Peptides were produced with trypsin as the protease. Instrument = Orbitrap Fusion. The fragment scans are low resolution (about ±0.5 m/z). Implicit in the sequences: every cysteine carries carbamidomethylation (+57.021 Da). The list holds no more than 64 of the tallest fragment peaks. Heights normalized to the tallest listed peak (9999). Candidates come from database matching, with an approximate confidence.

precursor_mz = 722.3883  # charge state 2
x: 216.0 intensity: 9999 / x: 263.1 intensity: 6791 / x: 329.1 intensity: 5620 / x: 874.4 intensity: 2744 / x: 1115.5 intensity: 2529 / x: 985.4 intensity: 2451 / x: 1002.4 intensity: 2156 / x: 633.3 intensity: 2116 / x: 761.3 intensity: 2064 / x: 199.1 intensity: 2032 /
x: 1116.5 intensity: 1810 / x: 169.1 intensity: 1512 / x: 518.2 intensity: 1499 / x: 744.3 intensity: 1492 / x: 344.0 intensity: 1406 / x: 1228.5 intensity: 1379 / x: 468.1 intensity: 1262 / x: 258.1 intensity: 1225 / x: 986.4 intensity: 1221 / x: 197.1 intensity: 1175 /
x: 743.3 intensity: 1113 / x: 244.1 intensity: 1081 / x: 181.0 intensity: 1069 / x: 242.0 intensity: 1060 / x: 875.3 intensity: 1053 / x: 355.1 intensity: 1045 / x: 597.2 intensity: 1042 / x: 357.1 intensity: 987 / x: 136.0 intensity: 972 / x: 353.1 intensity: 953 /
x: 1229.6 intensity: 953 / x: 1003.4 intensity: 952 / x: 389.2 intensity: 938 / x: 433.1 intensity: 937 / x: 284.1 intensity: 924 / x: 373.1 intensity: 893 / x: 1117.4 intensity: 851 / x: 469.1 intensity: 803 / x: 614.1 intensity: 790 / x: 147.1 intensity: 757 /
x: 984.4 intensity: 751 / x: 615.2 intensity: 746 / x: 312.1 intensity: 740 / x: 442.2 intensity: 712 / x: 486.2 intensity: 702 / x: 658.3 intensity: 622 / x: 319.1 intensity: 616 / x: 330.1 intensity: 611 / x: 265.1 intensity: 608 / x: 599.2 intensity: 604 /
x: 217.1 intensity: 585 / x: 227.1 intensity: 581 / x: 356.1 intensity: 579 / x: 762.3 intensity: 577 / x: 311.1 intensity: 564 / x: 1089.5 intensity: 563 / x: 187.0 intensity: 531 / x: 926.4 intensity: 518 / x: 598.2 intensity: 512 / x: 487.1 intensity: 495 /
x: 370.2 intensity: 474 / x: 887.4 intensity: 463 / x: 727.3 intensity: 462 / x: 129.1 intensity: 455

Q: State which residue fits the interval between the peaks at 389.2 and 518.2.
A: Here the gap is 129.0, a match for glutamate (E) with its residue mass of 129.0.

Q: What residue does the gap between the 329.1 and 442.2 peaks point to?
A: The match is leucine or isoleucine (L/I): gap 113.1, residue mass 113.1.

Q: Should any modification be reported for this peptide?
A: No modification to report.

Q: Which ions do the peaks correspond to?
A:
147.1,y1
389.2,y3
518.2,y4
633.3,y5
761.3,y6
874.4,y7
1002.4,y8
1115.5,y9
1228.5,y10
216.0,b2
329.1,b3
442.2,b4
926.4,b8
129.1,y1-H2O
258.1,y2-H2O
743.3,y6-H2O
744.3,y6-NH3
984.4,y8-H2O
985.4,y8-NH3
199.1,b2-NH3
311.1,b3-H2O
312.1,b3-NH3
762.3,y6 isotope
875.3,y7 isotope
986.4,y8-NH3 isotope
1003.4,y8 isotope
1116.5,y9 isotope
1229.6,y10 isotope

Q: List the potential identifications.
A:
#1 SQLIQIQDELEK (confident)

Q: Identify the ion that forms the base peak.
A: m/z 216.0 is labelled b2, which refers to the first 2 residues (SQ), charge 1+.

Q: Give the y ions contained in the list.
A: y1, y3, y4, y5, y6, y7, y8, y9 and y10.

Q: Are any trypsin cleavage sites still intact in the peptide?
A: No missed cleavages.

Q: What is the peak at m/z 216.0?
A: m/z 216.0 is identified as b2, representing the first 2 residues (SQ), charge 1+.